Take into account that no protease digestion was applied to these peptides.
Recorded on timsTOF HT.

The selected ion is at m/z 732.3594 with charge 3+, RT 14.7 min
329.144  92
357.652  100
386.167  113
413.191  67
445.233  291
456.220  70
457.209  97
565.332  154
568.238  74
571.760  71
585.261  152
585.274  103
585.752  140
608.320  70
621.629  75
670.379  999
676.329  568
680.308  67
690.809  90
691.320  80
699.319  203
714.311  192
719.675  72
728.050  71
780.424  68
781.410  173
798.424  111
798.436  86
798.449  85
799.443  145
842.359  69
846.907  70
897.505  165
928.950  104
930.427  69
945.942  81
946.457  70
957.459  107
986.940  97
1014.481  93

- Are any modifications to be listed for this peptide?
  Negative.

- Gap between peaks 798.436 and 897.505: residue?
  The gap equals 99.069 and corresponds to valine (V), which has a residue mass of 99.068.

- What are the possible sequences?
  1. QEQAQEQAQEQVQPKPLES, probability 99%

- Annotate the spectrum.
  329.144 -> internal EQA, 386.167 -> b3, 445.233 -> y4, 457.209 -> b4, 565.332 -> internal PKPLE, 568.238 -> b5-NH3, 585.261 -> b5, 670.379 -> y6, 714.311 -> b6, 780.424 -> y7-H2O, 781.410 -> y7-NH3, 798.436 -> y7, 842.359 -> b7, 897.505 -> y8

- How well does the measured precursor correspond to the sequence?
  With a calculated m/z of 732.3573, the error comes to +2.8 ppm.

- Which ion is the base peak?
  That's y6 at m/z 670.379, in other words the last 6 residues (PKPLES), charge 1+.

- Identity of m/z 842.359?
  m/z 842.359 is identified as b7, representing the first 7 residues (QEQAQEQ), charge 1+.

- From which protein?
  Apolipoprotein A-IV (Apoa4, P06728), residues 377 to 395.